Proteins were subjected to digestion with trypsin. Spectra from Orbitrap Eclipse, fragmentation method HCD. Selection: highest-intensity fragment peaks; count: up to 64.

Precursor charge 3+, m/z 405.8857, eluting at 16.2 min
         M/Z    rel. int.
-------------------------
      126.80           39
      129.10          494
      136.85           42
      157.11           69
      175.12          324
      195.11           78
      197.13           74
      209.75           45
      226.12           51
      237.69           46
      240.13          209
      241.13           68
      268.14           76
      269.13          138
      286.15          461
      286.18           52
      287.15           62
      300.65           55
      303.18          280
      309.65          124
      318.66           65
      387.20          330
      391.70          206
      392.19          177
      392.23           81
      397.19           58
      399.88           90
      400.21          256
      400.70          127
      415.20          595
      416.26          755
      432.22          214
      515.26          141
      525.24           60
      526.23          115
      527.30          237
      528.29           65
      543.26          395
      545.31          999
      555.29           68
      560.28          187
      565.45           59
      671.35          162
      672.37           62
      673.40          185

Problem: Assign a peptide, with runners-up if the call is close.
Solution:
1. REEQKELQR (99%)

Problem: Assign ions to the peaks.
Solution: [(157.11, "y1-H2O"), (175.12, "y1"), (268.14, "b2-H2O"), (269.13, "b2-NH3"), (286.15, "b2"), (303.18, "y2"), (387.20, "a3"), (391.70, "b6-H2O^2"), (392.19, "b6-NH3^2"), (397.19, "b3-H2O"), (399.88, "precursor-H2O^3"), (400.21, "precursor-NH3^3"), (400.70, "b6^2"), (415.20, "b3"), (416.26, "y3"), (515.26, "a4"), (526.23, "b4-NH3"), (527.30, "y4-H2O"), (543.26, "b4"), (545.31, "y4"), (671.35, "b5"), (673.40, "y5")]

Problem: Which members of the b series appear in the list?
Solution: b2, b3, b4, b5 and b6.

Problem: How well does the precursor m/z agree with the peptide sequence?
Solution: The expected m/z is 405.8862, making the error -1.2 ppm.